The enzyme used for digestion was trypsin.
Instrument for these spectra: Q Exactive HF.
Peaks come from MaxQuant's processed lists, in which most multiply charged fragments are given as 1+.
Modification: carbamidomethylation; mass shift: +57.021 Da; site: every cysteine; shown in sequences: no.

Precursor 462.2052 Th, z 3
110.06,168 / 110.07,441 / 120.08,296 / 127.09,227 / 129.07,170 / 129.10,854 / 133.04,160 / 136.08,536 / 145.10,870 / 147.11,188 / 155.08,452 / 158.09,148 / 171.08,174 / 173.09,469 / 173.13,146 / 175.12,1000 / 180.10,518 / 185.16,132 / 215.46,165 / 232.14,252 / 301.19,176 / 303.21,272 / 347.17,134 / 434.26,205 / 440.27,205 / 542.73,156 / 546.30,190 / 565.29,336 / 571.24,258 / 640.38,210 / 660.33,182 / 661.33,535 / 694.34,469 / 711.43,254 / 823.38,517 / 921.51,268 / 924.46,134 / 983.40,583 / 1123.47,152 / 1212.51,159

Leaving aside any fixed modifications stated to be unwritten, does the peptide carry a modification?
No, none.

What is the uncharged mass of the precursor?
Applying (m/z − 1.00728) × 3 yields 1383.594 Da.

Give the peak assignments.
175.12 y1+
145.10 a2+
983.40 y7+
823.38 y6+
694.34 y5+
173.09 b2+
155.08 b2-H2O+
565.29 y4+
303.21 y2+
571.24 y9++
434.26 y3+
129.07 int. AG
133.04 imm. C(cam)
1212.51 y10+
542.73 y8++
1123.47 y9-H2O+
158.09 y1-NH3+

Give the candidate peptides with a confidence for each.
ATAGTCEEMMKR
How sure: 0.99

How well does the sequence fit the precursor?
-0.5 ppm, based on a calculated m/z of 462.2054.

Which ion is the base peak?
m/z 175.12: y1+, the last residue (R), charge 1+.